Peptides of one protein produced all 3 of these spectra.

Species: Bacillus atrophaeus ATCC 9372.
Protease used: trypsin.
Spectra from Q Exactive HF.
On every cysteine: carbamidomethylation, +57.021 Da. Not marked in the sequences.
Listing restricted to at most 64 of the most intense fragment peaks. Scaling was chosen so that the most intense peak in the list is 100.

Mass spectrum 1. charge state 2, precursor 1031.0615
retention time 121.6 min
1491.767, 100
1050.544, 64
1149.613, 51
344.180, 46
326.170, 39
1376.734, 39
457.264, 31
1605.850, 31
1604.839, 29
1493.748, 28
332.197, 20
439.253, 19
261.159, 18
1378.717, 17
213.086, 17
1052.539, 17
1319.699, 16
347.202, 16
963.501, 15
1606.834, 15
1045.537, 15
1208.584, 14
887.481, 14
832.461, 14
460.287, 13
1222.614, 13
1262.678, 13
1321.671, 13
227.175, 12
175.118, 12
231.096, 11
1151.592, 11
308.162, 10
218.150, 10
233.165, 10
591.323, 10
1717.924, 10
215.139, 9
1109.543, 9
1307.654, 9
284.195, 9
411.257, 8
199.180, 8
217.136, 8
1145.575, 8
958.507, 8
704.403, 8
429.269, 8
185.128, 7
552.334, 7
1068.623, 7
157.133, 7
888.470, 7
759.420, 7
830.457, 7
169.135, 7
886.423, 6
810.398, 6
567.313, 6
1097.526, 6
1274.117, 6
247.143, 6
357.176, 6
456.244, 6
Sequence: ETILIDGGLVSMQLMLTAR
Match confidence: 0.99
Not ruled out: -
Assigned peaks:
- y14, 1491.767
- y9, 1050.544
- y10, 1149.613
- b3, 344.180
- b3-H2O, 326.170
- y13, 1376.734
- b4, 457.264
- y15 iso1, 1605.850
- y15, 1604.839
- b4-H2O, 439.253
- b2-H2O, 213.086
- y12, 1319.699
- y3, 347.202
- y8, 963.501
- y7, 832.461
- y4, 460.287
- y11, 1262.678
- internal IL, 227.175
- y1, 175.118
- b2, 231.096
- y5, 591.323
- y16, 1717.924
- internal TI, 215.139
- internal IL-CO, 199.180
- y6, 704.403
- a4, 429.269
- b5-H2O, 552.334

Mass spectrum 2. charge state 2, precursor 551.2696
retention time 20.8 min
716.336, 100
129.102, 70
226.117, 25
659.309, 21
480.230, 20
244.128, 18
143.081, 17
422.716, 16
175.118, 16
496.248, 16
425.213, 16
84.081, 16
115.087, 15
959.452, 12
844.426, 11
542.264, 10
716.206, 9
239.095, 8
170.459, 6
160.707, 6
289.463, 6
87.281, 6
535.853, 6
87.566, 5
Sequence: AADKGYASYR
Match confidence: 0.99
Not ruled out: -
Assigned peaks:
- y6, 716.336
- y5, 659.309
- y8++, 480.230
- internal DK, 244.128
- b2, 143.081
- y7++, 422.716
- y1, 175.118
- y4, 496.248
- y3, 425.213
- imm. K-NH3, 84.081
- a2, 115.087
- y8, 959.452
- y7, 844.426
- precursor-H2O++, 542.264

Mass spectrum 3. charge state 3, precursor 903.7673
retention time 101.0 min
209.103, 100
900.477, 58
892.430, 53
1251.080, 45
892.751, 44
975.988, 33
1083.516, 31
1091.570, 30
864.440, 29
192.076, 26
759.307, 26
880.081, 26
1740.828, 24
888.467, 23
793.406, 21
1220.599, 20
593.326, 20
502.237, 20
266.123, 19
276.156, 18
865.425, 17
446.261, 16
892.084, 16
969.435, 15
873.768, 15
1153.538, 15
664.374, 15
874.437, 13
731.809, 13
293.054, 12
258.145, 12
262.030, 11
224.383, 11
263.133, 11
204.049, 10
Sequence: AHGYDTNPIGGYDKENIAEAFGLEK
Match confidence: 0.99
Not ruled out: -
Assigned peaks:
- b2, 209.103
- y23++, 1251.080
- y18++, 975.988
- y20++, 1083.516
- y10, 1091.570
- y8, 864.440
- b7, 759.307
- y24+++, 880.081
- y16, 1740.828
- y7, 793.406
- y11, 1220.599
- y5, 593.326
- b3, 266.123
- y2, 276.156
- y4, 446.261
- b9, 969.435
- y6, 664.374
- y2-H2O, 258.145

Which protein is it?
Dehydrogenase (BATR1942_00615, A0ABM5LTB2).

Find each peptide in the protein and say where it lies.
ETILIDGGLVSMQLMLTAR (136-154), AHGYDTNPIGGYDKENIAEAFGLEK (155-179), AADKGYASYR (193-202).

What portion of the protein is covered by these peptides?
A total of 54 of 212 residues (25%).